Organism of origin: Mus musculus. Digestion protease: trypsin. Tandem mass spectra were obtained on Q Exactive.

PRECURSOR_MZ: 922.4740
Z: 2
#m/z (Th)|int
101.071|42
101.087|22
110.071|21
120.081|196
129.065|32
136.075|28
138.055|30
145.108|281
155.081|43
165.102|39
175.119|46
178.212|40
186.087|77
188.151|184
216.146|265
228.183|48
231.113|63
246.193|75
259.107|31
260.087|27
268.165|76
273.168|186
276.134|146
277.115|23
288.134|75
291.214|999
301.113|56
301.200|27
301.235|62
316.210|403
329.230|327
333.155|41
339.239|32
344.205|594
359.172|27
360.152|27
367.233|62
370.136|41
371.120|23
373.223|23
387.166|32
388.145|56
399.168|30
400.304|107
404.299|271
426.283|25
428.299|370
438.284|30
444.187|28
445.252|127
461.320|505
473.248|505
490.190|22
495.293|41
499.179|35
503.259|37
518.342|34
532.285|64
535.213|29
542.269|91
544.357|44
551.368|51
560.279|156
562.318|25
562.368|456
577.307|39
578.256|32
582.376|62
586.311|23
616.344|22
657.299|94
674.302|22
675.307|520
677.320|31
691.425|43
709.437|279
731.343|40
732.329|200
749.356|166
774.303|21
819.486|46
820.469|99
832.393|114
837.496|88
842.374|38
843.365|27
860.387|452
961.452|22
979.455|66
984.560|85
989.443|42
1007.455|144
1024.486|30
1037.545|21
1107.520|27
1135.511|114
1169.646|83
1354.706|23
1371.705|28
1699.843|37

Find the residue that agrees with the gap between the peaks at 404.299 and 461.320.
Subtraction gives 57.021, which matches the residue mass of glycine (G) (57.021).

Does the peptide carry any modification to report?
Yes, list an iTRAQ 4-plex tag on the N-terminus and an iTRAQ 4-plex tag on K15.

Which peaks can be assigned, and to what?
y1 +K[iTRAQ4plex] 291.214
y2 +I 404.299
y3 +G 461.320
y4 +T 562.368
y5 +F 709.437
y6 +Q 837.496
y7 +F 984.560
y9 +GQ 1169.646
y11 +SD 1371.705
b1 +[iTRAQ4plex]-A 216.146
b2 +G 273.168
b3 +A 344.205
b4 +E 473.248
b5 +S 560.279
b6 +D 675.307
b7 +G 732.329
b8 +Q 860.387
b9 +F 1007.455
b10 +Q 1135.511
y4-H2O 544.357
y5-H2O 691.425
y6-H2O 819.486
y6-NH3 820.469
b5-H2O 542.269
b6-H2O 657.299
b8-H2O 842.374
b8-NH3 843.365
b9-H2O 989.443
a1 188.151
a3 316.210
a4 445.252
a5 532.285
a8 832.393
a9 979.455
a10 1107.520
int. GA 129.065
int. GQ 186.087
int. SDG 260.087
int. QF 276.134
int. DGQ 301.113
int. GQF 333.155
int. SDGQ 388.145
immonium Q 101.071
immonium F 120.081
whole tag 145.108

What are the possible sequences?
[iTRAQ4plex]-AGAESDGQFQFTGIK[iTRAQ4plex]
Est. probability: 99%

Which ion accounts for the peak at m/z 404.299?
m/z 404.299 corresponds to y2, i.e. the last 2 residues (IK), charge 1+.

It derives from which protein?
ATP synthase F(0) complex subunit k, mitochondrial (Atp5mk, Q78IK2), residues 2 to 16.

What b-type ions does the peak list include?
b1, b2, b3, b4, b5, b6, b7, b8, b9 and b10.